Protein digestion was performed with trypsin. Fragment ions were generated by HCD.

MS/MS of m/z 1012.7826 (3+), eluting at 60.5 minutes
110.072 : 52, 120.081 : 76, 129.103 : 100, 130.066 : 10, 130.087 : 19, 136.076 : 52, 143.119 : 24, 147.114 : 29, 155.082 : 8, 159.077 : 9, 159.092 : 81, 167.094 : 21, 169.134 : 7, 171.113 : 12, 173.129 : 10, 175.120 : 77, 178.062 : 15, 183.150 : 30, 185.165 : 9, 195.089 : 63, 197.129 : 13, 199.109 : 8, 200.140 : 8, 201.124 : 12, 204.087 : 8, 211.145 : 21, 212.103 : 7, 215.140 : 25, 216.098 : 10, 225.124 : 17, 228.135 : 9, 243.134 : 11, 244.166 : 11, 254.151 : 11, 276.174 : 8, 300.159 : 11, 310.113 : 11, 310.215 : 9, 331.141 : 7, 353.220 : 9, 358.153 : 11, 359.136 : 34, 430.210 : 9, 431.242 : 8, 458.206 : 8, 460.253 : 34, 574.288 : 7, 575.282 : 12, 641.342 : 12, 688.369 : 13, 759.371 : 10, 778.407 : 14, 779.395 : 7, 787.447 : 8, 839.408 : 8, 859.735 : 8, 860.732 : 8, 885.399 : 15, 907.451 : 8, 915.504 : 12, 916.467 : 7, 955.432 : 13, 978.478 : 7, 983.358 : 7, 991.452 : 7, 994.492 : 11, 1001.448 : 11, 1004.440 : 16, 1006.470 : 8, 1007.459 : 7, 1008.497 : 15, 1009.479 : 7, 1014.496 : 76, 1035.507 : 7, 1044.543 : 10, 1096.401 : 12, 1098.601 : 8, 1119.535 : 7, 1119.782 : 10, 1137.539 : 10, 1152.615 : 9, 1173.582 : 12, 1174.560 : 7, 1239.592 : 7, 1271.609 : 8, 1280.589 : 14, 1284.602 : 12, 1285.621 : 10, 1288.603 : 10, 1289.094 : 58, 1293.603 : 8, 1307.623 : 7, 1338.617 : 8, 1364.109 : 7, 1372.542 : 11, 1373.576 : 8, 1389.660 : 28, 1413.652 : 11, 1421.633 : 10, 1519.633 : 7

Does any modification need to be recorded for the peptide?
Nope.

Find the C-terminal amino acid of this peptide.
R, arginine.

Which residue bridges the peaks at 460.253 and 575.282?
The peaks are 115.029 apart, matching aspartate (D) with residue mass 115.027.

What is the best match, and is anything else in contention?
- GHDGENEDELFEFKTDEEQVIDGLDR | 99%

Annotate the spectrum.
175.120 y1, 460.253 y4, 575.282 y5, 688.369 y6, 787.447 y7, 915.504 y8, 1044.543 y9, 1173.582 y10, 1288.603 y11, 1389.660 y12, 759.371 y13²⁺, 1364.109 y23²⁺, 1421.633 y24²⁺, 195.089 b2, 310.113 b3, 983.358 b9, 1096.401 b10, 1372.542 b12, 1519.633 b13, 167.094 a2, 110.072 immonium H, 120.081 immonium F

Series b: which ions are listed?
b2, b3, b9, b10, b12 and b13.

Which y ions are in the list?
y1, y4, y5, y6, y7, y8, y9, y10, y11, y12, y13, y23 and y24.